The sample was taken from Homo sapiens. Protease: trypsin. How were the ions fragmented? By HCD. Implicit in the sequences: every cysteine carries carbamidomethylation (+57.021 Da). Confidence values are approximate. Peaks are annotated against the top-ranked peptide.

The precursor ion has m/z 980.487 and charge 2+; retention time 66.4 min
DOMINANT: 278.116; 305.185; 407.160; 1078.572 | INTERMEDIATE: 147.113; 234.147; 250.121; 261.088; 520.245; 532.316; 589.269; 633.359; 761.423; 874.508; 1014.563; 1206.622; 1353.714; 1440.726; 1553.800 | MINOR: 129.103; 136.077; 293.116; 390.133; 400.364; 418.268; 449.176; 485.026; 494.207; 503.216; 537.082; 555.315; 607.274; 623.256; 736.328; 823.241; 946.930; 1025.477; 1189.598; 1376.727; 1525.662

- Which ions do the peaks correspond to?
  y1+ +K 147.113
y2+ +S 234.147
y3+ +A 305.185
y4+ +I 418.268
y5+ +N 532.316
y6+ +T 633.359
y7+ +Q 761.423
y8+ +I 874.508
y10+ +GM[Oxidation] 1078.572
y11+ +Q 1206.622
y13+ +SF 1440.726
y14+ +L 1553.800
b2+ +NY 278.116
b3+ +E 407.160
b4+ +L 520.245
b5+ +S 607.274
y1-H2O+ 129.103
y10-CH4SO+ 1014.563
y11-NH3+ 1189.598
y13-CH4SO+ 1376.727
b2-NH3+ 261.088
b3-NH3+ 390.133
b4-NH3+ 503.216
b5-H2O+ 589.269
b6-H2O+ 736.328
b13-NH3+ 1525.662
a2+ 250.121
internal YE 293.116
immonium Y 136.077

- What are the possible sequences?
  NYELSFQGM[Oxidation]IQTNIASK (prob. 0.99)

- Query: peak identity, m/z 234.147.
  For m/z 234.147, the assignment is y2+: the last 2 residues (SK), charge 1+.

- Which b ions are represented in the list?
  b2, b3, b4 and b5.

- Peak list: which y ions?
  y1, y2, y3, y4, y5, y6, y7, y8, y10, y11, y13 and y14.

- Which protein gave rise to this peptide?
  Zinc finger CCCH-type antiviral protein 1 (ZC3HAV1, Q7Z2W4), residues 658 to 674.